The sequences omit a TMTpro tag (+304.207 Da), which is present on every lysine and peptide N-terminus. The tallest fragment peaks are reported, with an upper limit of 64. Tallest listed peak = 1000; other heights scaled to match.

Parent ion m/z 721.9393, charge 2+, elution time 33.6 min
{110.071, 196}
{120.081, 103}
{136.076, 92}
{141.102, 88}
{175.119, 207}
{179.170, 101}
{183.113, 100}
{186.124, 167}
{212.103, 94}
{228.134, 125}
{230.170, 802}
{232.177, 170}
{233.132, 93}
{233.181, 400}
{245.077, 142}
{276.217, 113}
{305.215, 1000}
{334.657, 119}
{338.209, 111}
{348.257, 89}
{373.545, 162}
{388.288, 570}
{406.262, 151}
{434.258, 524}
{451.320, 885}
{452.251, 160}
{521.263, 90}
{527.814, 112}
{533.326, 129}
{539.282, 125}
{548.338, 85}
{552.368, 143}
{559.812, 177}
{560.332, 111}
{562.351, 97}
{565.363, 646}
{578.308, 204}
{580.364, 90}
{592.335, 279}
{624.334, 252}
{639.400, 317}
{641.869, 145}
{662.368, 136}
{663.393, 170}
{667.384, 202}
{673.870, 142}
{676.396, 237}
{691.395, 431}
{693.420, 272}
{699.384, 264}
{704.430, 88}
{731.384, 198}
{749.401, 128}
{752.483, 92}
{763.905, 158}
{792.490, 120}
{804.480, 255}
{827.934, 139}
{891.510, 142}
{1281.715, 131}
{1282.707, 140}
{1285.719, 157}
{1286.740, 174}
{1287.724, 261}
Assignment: ESGLISTK
Reliability: confident, 99%
Molecular formula: C51[13C]14H113N11[15N]4O20
Theoretical neutral mass: 1441.8637 Da
Precursor mass error: +0.2 ppm
Protein: p21-activated protein kinase-interacting protein 1 (PAK1IP1, Q9NWT1)
Residues: 364-371
Observed mass: 1441.864 Da
Order not shown by the fragments: S2-G3
Labelled peaks:
* 305.215 = tag ion
* 451.320 = y1
* 434.258 = b1
* 691.395 = b4
* 639.400 = y3
* 804.480 = b5
* 578.308 = b3
* 406.262 = a1
* 552.368 = y2
* 891.510 = b6
* 752.483 = y4

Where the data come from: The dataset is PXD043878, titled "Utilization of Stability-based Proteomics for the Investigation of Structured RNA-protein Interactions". Sample from Homo sapiens. Sample conditions: strain: LNCaP; material: nuclear lysate. Proteolysis: trypsin. Instrument: Orbitrap Exploris 480, HCD.